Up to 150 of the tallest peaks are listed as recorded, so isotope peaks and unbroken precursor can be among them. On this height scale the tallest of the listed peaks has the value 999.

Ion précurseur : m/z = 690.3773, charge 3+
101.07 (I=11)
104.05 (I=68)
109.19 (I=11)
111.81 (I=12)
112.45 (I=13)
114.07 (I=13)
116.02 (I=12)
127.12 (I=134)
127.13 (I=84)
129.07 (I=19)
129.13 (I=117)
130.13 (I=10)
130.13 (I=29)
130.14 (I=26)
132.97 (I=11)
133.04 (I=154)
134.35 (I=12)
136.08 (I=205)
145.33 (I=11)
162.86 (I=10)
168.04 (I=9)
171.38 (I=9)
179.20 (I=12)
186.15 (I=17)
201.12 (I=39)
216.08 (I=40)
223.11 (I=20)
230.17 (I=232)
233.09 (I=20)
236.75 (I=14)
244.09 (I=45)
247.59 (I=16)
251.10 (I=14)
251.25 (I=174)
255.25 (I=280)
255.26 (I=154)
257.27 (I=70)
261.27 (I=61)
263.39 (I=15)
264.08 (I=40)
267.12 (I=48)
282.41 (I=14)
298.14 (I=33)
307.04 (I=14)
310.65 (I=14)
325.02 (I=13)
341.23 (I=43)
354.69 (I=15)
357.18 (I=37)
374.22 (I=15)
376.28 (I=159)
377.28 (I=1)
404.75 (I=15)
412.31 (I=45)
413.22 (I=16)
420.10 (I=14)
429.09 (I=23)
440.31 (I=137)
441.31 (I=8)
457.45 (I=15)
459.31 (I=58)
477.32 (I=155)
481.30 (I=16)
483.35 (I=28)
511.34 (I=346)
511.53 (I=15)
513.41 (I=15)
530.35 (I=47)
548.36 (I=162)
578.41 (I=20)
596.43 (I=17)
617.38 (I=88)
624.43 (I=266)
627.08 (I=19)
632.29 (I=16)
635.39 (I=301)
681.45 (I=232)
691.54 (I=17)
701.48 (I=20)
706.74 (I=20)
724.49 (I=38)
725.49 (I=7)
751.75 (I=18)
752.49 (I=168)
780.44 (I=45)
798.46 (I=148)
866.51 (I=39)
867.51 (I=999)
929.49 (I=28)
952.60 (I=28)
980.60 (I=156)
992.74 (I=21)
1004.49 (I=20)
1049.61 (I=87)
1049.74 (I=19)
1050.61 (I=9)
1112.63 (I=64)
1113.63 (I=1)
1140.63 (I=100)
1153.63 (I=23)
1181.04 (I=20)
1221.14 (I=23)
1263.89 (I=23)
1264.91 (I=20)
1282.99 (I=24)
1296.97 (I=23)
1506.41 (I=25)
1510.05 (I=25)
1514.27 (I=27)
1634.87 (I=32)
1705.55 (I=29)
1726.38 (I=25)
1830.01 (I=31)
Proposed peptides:
1. (tmt)-PLALGADIC(cam)MYSATK(tmt) [firm, 99%]
Modifications: a TMT 6/10/11-plex tag on the N-terminus, carbamidomethylation on C9 and a TMT 6/10/11-plex tag on K15; Molecular formula: C86[13C]8H155N19[15N]2O26S2; Error: -0.1 ppm; Explained intensity: 71%; Backbone bonds with an ion: 13 of 14; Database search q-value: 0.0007; Protein: Cystathionine gamma-lyase (A0A3Q2CUV2); Location: 204-218; Organism: Cyprinodon variegatus; Precursor neutral mass: 2068.110 Da; Residues the ladder does not order: P1-L2
Ions assigned: 376.28: y1; 477.32: y2; 548.36: y3; 635.39: y4; 798.46: y5; 929.49: y6; 440.31: b2; 511.34: b3; 624.43: b4; 681.45: b5; 752.49: b6; 867.51: b7; 980.60: b8; 1140.63: b9; 459.31: y2-18; 530.35: y3-18; 617.38: y4-18; 780.44: y5-18; 412.31: a2; 483.35: a3; 596.43: a4; 724.49: a6; 952.60: a8; 1112.63: a9; 101.07: internal GA-28; 129.07: internal GA; 223.11: internal YS-28; 233.09: internal YS-18; 244.09: internal GAD; 251.10: internal YS; 357.18: internal LGAD; 104.05: immonium M; 133.04: immonium C(cam); 136.08: immonium Y; 230.17: intact tag; 127.12: tag reporter; 127.13: tag reporter; 129.13: tag reporter; 130.13: tag reporter; 130.13: tag reporter; 130.14: tag reporter; 377.28: y1+i; 441.31: b2+i; 725.49: a6+i; 1113.63: a9+i

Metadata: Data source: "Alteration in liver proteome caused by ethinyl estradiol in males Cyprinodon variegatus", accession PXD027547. Biological source: Cyprinodon variegatus. Sample conditions: run type: fraction series; material: liver; sex: male; TMT mix: 5 ethinyl estradiol 100 ng/L pools and 5 solvent control (DMSO) pools; time: 7 days exposure. Enzyme: trypsin. Measured on LTQ Orbitrap Elite.